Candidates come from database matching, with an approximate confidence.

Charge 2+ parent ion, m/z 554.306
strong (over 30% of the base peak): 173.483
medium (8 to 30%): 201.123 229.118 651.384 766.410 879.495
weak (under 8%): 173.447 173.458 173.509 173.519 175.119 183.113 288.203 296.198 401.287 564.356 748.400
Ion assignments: 175.119 -> y1 | 288.203 -> y2 | 401.287 -> y3 | 564.356 -> y4 | 651.384 -> y5 | 766.410 -> y6 | 879.495 -> y7 | 229.118 -> b2 | 748.400 -> y6-H2O | 201.123 -> a2
Best candidate: DLIDSYLLR
Estimated confidence: confident, 99%
Formula: C50H82N12O16
Calculated mass: 1106.5972 Da
Explained intensity: 45%
Cleavages seen: 7 of 8
Order not shown by the fragments: D1-L2

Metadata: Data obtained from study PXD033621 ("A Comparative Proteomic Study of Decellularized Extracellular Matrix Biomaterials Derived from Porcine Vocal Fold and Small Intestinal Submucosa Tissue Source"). Species: Sus scrofa. Sample conditions: material: vocal fold; treatment: decellularized. The proteins underwent trypsin digestion. Acquisition was done on Orbitrap Fusion.